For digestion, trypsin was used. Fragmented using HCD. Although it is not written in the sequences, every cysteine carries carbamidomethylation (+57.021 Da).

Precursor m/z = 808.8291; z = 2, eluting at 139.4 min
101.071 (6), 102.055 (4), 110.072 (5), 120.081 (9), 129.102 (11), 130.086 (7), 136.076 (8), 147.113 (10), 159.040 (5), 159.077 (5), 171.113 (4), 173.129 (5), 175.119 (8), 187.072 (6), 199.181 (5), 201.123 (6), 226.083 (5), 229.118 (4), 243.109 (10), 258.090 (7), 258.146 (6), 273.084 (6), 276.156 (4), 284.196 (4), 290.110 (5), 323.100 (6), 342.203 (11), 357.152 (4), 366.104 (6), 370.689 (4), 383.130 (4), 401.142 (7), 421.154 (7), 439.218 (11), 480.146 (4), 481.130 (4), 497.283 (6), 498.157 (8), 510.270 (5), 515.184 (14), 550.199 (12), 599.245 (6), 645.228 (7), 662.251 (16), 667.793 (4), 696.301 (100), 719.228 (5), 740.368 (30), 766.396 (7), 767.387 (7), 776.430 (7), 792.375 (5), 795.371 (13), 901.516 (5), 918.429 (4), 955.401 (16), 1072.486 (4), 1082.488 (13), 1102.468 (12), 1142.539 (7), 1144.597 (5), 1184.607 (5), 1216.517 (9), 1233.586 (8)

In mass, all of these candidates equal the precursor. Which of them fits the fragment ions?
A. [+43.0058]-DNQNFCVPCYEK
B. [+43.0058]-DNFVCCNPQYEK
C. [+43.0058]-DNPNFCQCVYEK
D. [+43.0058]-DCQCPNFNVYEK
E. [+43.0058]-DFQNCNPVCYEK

Choose A, [+43.0058]-DNQNFCVPCYEK. The b and y ions that match come to 14 for A, 6 for B, 5 for C, 4 for D and 6 for E.

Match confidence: 0.99
Identified fragments: 101.07 -> Q immonium, 102.06 -> E immonium, 120.08 -> F immonium, 129.10 -> y1-H2O, 130.09 -> y1-NH3, 136.08 -> Y immonium, 147.11 -> y1, 159.04 -> b1, 243.11 -> internal NQ, 258.09 -> internal PC, 258.15 -> y2-H2O, 273.08 -> b2, 276.16 -> y2, 357.15 -> internal NQN, 383.13 -> b3-H2O, 401.14 -> b3, 421.15 -> internal PCY, 439.22 -> y3, 498.16 -> b4-NH3, 515.18 -> b4, 550.20 -> internal PCYE, 599.25 -> y4, 645.23 -> b5-NH3, 662.25 -> b5, 696.30 -> y5, 795.37 -> y6, 955.40 -> y7, 1102.47 -> y8, 1216.52 -> y9